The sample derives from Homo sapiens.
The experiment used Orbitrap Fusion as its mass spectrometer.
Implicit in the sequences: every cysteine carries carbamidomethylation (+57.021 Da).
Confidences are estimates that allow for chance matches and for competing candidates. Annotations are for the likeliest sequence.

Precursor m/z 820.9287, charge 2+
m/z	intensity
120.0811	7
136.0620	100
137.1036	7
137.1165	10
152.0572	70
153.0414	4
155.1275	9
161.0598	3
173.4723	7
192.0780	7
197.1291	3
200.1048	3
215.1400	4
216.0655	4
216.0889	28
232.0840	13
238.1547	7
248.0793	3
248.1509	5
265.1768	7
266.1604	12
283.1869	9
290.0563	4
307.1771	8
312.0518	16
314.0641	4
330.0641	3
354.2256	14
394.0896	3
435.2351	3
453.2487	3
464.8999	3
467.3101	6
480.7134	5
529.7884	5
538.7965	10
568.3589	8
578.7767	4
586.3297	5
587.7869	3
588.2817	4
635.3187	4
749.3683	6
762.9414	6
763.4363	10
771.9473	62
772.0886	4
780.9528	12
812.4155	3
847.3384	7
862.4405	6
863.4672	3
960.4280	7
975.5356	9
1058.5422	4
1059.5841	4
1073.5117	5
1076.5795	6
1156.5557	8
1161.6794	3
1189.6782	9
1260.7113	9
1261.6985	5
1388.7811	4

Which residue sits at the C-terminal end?
K = lysine.

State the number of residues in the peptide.
Its length is 14 residues.

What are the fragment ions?
y1-H2O 137.1165, y1 155.1275, b2 238.1547, y2-H2O 265.1768, y2-NH3 266.1604, y2 283.1869, b3-H3PO4 307.1771, y3 354.2256, b4-H3PO4 435.2351, y4 467.3101, b8^2+ 480.7134, b10-H3PO4^2+ 538.7965, y5 568.3589, b10-H2O^2+ 578.7767, b10^2+ 587.7869, b10^2+ iso1 588.2817, b6-H3PO4 635.3187, b7-H3PO4 749.3683, prec-H3PO4^2+ 771.9473, prec-NH3^2+ 812.4155, b7 847.3384, b8-H3PO4 862.4405, b8 960.4280, b9-H3PO4 975.5356, b9 1073.5117, b10-H3PO4 1076.5795, b10-H2O 1156.5557, b11-H3PO4 1189.6782, b12-H3PO4 1260.7113, b12-H3PO4 iso1 1261.6985, b13-H3PO4 1388.7811

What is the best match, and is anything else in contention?
#1 R(+10)AS(ph)QEANLLTLAQK(+8), firm

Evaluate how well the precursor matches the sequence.
The expected m/z is 820.9280, making the error +0.9 ppm.

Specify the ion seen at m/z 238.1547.
What appears at m/z 238.1547 is b2, namely the first 2 residues (RA), charge 1+.